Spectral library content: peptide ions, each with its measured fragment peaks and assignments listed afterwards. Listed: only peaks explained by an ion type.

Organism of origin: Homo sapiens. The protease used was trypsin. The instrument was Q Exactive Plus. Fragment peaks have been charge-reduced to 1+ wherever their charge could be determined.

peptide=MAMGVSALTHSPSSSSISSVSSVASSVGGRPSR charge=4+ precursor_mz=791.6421
104.0531 [18] imm M; 175.0899 [27] a2; 201.1235 [3] internal SI;
203.0849 [33] b2; 334.1247 [4] b3; 359.1719 [3] internal AMGV;
391.1472 [6] b4; 623.8286 [12] y13++; 693.3501 [4] y22+++;
839.4171 [8] y26+++; 903.9670 [3] y19++; 925.1353 [3] y29+++;
944.1508 [33] y30+++; 1011.5085 [20] y32+++; 1345.7072 [7] y14;
1432.7366 [17] y15; 1519.7834 [51] y16; 1632.8591 [7] y17;
1719.8831 [9] y18; 2078.0420 [46] y22; 2165.0603 [24] y23;
2302.1052 [16] y24; 2587.2722 [9] y27; 2674.3306 [100] y28;
2830.4155 [92] y30; 3032.4863 [37] y32
Confidence in the match: firm, 99%

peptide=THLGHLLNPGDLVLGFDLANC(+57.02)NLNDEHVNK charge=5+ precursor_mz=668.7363
120.0809 [15] imm F; 129.1022 [4] y1-H2O; 177.1019 [3] internal GF-CO;
205.0974 [2] internal GF; 239.1136 [3] b2; 261.1555 [5] y2;
263.1024 [2] internal FD; 270.1078 [8] internal PGD; 320.1239 [7] internal GFD;
360.2244 [2] y3; 383.1917 [3] internal PGDL; 433.2081 [5] internal LGFD;
569.7897 [3] b11-NH3++; 626.3276 [4] y5; 855.3923 [6] y7;
886.4866 [17] b8; 1082.5219 [4] y9; 1155.5897 [100] b11;
1240.6786 [8] a12; 1242.5503 [5] y10; 1268.6732 [65] b12;
1356.5920 [11] y11; 1367.7428 [26] b13; 1427.6318 [17] y12;
1537.8445 [6] b15; 1540.7084 [12] y13; 1638.7115 [3] y14-NH3;
1655.7415 [16] y14; 1802.8033 [10] y15; 1842.8008 [6] y16-NH3;
1859.8293 [32] y16; 1972.9131 [18] y17; 1984.0605 [2] b19
Confidence in the match: firm, 99%